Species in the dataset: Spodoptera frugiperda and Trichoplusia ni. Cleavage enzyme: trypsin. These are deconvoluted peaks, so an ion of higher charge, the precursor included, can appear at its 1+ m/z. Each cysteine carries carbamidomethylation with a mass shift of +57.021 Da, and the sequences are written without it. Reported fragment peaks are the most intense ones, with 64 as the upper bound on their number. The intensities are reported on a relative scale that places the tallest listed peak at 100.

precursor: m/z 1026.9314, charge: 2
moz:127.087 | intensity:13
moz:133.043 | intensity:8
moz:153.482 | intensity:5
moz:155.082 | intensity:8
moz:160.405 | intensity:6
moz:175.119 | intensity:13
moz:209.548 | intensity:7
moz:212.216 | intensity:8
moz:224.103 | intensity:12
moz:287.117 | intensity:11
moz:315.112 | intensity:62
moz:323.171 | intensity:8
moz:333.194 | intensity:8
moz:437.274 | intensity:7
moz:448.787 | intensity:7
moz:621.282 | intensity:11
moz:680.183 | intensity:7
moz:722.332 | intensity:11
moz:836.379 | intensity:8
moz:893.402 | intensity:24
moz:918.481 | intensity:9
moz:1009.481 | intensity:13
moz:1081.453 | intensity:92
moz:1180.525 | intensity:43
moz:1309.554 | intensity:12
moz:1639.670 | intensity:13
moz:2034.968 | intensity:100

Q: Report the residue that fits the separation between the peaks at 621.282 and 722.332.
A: With a residue mass of 101.048, threonine (T) matches the gap of 101.050.

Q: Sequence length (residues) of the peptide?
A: The peptide has 18 residues.

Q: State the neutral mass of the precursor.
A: Neutral mass: 2051.848 Da; formula: (m/z − 1.00728) × 2.

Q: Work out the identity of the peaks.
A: y2 +WK at 333.194; y4 +CQ at 621.282; y5 +T at 722.332; y6 +N at 836.379; y7 +G at 893.402; y9 +GM at 1081.453; y10 +V at 1180.525; y11 +E at 1309.554; y14 +SDQ at 1639.670; b2 +GP at 155.082; b3 +C at 315.112; a2 at 127.087; a3 at 287.117; imm(C(cam)) at 133.043

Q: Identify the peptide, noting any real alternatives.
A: GPCVSDQEVGMGNTCQWK (0.99)